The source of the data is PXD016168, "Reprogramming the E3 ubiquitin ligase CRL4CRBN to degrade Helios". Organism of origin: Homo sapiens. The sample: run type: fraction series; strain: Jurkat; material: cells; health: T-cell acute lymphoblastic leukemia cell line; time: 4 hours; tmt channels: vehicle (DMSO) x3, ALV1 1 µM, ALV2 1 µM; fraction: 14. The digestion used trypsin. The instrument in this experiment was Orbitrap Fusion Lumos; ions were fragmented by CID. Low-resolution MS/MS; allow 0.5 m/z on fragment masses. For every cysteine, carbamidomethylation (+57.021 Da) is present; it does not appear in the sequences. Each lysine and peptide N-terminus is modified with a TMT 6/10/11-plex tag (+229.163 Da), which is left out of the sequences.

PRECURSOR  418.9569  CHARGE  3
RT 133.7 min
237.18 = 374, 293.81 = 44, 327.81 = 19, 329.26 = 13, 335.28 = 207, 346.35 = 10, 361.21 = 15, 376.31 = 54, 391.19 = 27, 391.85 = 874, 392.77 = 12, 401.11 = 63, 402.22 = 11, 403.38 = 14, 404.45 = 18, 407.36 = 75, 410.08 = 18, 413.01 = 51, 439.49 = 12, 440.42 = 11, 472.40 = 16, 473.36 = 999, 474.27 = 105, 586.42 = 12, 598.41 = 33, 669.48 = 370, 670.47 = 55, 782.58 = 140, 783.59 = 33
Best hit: GVLVALPK
ID confidence: 0.95
Alternatives: VQVILPK 0.05
The fragments do not clearly separate these candidates.
PTMs: only the fixed ones; Chemical formula: C54[13C]8H109N11[15N]2O13; Cleavages seen: 4 of 7; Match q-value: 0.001; Taxon: Homo sapiens; Observed mass: 1253.849 Da; Residues whose order the peaks leave open: G1-V4
Peaks accounted for, assuming the first:
  237.18 y2^2
  293.81 y3^2
  335.28 b5^2
  376.31 y1
  391.85 b6^2
  413.01 precursor-H2O^3
  473.36 y2
  474.27 y2+i
  598.41 b4
  669.48 b5
  670.47 b5+i
  782.58 b6
  783.59 b6+i